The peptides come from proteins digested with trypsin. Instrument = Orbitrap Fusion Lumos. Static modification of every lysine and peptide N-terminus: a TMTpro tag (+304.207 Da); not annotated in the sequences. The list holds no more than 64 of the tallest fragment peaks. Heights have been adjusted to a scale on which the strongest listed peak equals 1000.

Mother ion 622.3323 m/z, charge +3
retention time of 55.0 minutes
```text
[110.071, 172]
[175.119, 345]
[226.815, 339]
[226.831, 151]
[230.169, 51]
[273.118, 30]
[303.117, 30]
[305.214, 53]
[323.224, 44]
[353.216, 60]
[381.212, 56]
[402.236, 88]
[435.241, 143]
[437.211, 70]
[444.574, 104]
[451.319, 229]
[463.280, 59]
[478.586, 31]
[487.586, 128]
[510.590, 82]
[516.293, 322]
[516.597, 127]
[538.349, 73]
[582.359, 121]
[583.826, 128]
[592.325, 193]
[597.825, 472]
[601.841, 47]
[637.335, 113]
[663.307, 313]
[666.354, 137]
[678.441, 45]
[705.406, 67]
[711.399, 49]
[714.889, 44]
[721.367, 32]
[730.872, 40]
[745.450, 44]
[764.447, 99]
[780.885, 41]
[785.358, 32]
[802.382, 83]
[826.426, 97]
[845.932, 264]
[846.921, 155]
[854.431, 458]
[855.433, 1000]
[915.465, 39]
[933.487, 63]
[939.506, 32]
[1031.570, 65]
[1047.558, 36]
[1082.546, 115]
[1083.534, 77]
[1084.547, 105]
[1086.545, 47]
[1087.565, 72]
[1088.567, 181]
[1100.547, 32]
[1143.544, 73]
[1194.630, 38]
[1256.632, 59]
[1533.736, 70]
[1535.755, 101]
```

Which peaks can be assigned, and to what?
- 175.119: y1 +R
- 437.211: y3 +FD
- 663.307: y5 +PE
- 637.335: y10 2+
- 463.280: b2 +SA
- 592.325: b3 +Q[Deamidated]
- 705.406: b4 +I
- 933.487: b6 +NN
- 601.841: b8 2+ +IR
- 714.889: b10 2+ +PE
- 845.932: b12 2+ +FD
- 273.118: y2-NH3
- 802.382: y6-NH3
- 915.465: y7-NH3
- 1143.544: y9-NH3
- 1256.632: y10-NH3
- 305.214: whole tag

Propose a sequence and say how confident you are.
SAQ[Deamidated]INNIRPEFDR
Estimated probability: 99%
Close rivals: -

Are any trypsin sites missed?
No site was missed.

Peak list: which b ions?
b2, b3, b4, b6, b8, b10 and b12.

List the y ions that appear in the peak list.
y1, y3, y5 and y10.

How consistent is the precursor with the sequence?
The theoretical m/z is 622.3327, which gives an error of -0.7 ppm.